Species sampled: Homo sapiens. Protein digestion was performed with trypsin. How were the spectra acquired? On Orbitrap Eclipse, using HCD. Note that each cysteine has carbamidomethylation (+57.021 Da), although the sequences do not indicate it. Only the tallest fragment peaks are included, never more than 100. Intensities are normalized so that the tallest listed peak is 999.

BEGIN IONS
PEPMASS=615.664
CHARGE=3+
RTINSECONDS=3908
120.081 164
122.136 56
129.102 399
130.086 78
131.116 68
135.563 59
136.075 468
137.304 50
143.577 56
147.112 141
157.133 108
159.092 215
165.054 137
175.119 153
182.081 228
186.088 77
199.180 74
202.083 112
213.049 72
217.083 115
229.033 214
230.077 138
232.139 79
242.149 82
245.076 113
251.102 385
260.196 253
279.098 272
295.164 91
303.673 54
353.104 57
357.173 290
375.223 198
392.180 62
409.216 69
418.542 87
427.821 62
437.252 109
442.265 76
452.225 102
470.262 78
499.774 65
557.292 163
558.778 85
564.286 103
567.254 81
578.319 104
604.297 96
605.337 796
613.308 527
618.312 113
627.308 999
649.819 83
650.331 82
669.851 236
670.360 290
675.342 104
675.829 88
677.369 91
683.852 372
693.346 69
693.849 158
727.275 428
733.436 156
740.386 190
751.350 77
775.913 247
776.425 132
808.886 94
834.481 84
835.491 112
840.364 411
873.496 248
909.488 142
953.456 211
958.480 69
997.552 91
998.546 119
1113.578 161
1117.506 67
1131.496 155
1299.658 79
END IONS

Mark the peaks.
182.081 y1 | 295.164 y2 | 186.088 b2 | 564.286 b6 | 677.369 b7 | 958.480 b10 | 558.778 b12++ | 627.308 b13++ | 683.852 b14++ | 740.386 b15++ | 775.913 b16++ | 675.342 b14-NH3++ | 409.216 internal-HALS | 136.075 Imm-Y

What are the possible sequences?
GQGLHALSGHTGHILALY, probability 0.99

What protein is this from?
WD repeat-containing protein 47 (WDR47, O94967), residues 745 to 762.

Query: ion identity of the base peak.
Peak m/z 627.308 -> b13++: the first 13 residues (GQGLHALSGHTGH), charge 2+.

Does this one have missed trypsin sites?
Missed cleavages: none.